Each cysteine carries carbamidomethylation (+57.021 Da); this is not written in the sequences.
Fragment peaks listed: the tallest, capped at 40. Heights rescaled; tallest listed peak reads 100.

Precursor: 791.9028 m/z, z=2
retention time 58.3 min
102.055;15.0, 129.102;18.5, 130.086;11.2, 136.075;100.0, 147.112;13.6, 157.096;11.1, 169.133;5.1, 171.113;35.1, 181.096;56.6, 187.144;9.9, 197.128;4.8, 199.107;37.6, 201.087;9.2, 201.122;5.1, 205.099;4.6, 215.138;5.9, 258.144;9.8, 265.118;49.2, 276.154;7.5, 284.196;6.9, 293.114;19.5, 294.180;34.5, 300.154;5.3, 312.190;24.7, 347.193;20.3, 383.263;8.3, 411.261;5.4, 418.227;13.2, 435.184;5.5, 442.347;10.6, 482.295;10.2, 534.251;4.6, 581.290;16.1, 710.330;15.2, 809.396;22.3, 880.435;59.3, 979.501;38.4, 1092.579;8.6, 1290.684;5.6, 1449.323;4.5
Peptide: YEPTLVAVEYAAEK
Confidence: 99%
PTMs: none
Chemical formula: C73H111N15O24
Precursor mass error: -1.0 ppm
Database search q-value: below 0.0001
Protein match: Methyl-accepting transducer domain-containing protein (HMPREF9195_00425, A0AA87TFN5)
Order taken from the database: Y1-E2, P3-T4
Annotation: 136.08 = imm(Y); 880.44 = y(8); 181.10 = internal PT-H2O; 265.12 = a(2); 979.50 = y(9); 199.11 = internal PT; 171.11 = internal VA; 294.18 = internal PTL-H2O; 312.19 = internal PTL; 809.40 = y(7); 347.19 = y(3); 293.11 = b(2); 129.10 = y(1)-H2O; 581.29 = y(5); 710.33 = y(6); 102.06 = imm(E); 147.11 = y(1); 418.23 = y(4); 130.09 = y(1)-NH3; 482.30 = internal PTLVA; 187.14 = internal TL-CO; 258.14 = y(2)-H2O; 201.09 = internal AE; 1092.58 = y(10); 383.26 = internal LVAV; 276.15 = y(2); 284.20 = internal LVA; 215.14 = internal TL; 1290.68 = y(12); 435.18 = internal EYAA; 411.26 = internal PTLV; 300.15 = internal AVE; 197.13 = internal TL-H2O

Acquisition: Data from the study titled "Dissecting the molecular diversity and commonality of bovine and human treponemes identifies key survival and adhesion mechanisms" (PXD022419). Experimental condition: material: cell pellet. Enzyme used for proteolysis: trypsin. Run on Q Exactive.